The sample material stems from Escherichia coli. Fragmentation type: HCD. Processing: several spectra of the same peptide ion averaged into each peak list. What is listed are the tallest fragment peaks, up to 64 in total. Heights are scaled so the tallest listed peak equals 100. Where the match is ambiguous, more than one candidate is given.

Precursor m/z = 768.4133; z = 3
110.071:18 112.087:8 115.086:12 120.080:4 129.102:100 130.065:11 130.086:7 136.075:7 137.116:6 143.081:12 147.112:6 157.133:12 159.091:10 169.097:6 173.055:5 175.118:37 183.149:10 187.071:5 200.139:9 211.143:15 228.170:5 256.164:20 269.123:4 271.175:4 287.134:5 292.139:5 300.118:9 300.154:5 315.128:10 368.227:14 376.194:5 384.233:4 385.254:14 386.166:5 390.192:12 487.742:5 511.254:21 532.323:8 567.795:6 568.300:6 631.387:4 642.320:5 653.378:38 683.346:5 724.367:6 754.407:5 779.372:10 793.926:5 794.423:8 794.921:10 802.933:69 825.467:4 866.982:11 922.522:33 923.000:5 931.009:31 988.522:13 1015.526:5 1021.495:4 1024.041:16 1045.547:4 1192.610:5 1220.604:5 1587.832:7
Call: AAIADGAKPSDLN(deam)RPGHVFPLR (uncertain) / AAIADGAKPSDLNR(cit)PGHVFPLR (outside chance)
The fragments leave the site open.
Protein: 3,4-dihydroxy-2-butanone 4-phosphate synthase (ribB, P0A7J0)
Location: 120-141
Species: Escherichia coli
Labelled peaks for the leading candidate:
immonium H	110.071
immonium R-17	112.087
a2	115.086
immonium F	120.080
b2	143.081
y1	175.118
a3	228.170
b3	256.164
y2-17	271.175
int(PGH)	292.139
int(PSD)	300.118
int(IAD)	300.154
int(ADGA)	315.128
y3-17	368.227
y3	385.254
y4	532.323
y5	631.387
y14-18(2+)	794.423
y14-18(2+) 13C	794.921
y7	825.467
y8	922.522
y19-18(2+)	1015.526
y14-18	1587.832